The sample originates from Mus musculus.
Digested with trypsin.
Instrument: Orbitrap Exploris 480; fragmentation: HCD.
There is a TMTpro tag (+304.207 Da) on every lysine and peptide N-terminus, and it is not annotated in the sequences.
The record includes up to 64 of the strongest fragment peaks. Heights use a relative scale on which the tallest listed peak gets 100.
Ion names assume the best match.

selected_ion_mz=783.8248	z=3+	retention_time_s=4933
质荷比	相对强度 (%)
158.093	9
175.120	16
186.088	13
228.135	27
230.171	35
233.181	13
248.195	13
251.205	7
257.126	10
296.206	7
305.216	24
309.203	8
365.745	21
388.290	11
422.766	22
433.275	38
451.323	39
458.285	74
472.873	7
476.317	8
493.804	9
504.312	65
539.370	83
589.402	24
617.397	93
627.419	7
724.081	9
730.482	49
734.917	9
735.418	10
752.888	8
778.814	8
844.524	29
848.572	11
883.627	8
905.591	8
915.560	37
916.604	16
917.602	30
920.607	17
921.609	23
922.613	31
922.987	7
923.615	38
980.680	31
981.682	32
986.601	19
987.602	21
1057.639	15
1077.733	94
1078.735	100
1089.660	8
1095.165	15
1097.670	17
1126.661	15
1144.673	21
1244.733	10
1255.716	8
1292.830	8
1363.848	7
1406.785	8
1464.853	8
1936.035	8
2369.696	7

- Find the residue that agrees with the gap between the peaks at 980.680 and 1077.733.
  Spacing 97.053 -> proline (P), residue mass 97.053.

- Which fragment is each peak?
  158.093 [int NA-CO]; 186.088 [int NA]; 228.135 [int IN]; 257.126 [int NAA]; 305.216 [intact tag]; 433.275 [b1]; 451.323 [y1]; 476.317 [a2]; 504.312 [b2]; 539.370 [y4++]; 589.402 [a3]; 617.397 [b3]; 627.419 [int PPK]; 730.482 [b4]; 844.524 [b5]; 883.627 [y2]; 915.560 [b6]; 980.680 [y3]; 981.682 [y3 M+1]; 986.601 [b7]; 987.602 [b7 M+1]; 1057.639 [b8]; 1077.733 [y4]; 1078.735 [y4 M+1]; 1126.661 [b9-H2O]; 1144.673 [b9]; 1292.830 [y6]

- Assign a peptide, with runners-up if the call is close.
  QAIINAAASQPPKK (0.99)

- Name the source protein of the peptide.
  Zinc finger protein 532 (Znf532, Q6NXK2), residues 552 to 565; number of other genes with the same peptide: 1.

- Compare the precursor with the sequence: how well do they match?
  The calculated m/z equals 783.8193; accordingly, the error equals +7.0 ppm.

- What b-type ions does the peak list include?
  b1, b2, b3, b4, b5, b6, b7, b8 and b9.

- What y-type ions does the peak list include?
  y1, y2, y3, y4 and y6.